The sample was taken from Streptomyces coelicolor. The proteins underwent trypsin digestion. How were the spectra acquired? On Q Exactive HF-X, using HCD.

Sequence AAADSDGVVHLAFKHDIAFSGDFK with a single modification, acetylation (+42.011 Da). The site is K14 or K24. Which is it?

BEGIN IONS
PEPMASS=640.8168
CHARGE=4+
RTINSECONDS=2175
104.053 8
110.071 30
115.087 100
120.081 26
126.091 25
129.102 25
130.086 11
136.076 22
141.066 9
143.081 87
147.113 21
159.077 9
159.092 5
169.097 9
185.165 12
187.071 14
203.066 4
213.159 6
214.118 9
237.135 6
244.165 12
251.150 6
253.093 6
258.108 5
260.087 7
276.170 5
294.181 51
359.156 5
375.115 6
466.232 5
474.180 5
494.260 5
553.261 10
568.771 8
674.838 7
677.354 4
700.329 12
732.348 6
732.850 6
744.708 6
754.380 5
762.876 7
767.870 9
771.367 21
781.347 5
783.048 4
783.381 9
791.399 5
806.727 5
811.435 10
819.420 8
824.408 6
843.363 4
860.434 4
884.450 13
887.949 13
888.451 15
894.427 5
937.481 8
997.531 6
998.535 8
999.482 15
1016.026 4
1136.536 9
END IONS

y1 at 147.113, y2 at 294.181 and y7 at 771.367 will fit K14 but will not fit K24. The location is K14: AAADSDGVVHLAFK(+42.01)HDIAFSGDFK.

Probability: 0.99
Assigned peaks:
* 147.113 = y1
* 294.181 = y2
* 466.232 = y4
* 553.261 = y5
* 700.329 = y6
* 771.367 = y7
* 884.450 = y8
* 999.482 = y9
* 1136.536 = y10
* 568.771 = y10++
* 762.876 = y13++
* 819.420 = y14++
* 887.949 = y15++
* 937.481 = y16++
* 677.354 = y18+++
* 744.708 = y20+++
* 783.048 = y21+++
* 806.727 = y22+++
* 143.081 = b2
* 214.118 = b3
* 129.102 = y1-H2O
* 130.086 = y1-NH3
* 276.170 = y2-H2O
* 115.087 = a2
* 159.077 = internal AD-CO
* 187.071 = internal AD
* 203.066 = internal DS
* 237.135 = internal VH
* 251.150 = internal HL
* 253.093 = internal HD
* 258.108 = internal AAD
* 260.087 = internal SDG
* 359.156 = internal SDGV
* 375.115 = internal DSDG
* 110.071 = immonium H
* 120.081 = immonium F
* 126.091 = immonium K(ac)-NH3
* 783.381 = y21+++ isotope
* 888.451 = y15++ isotope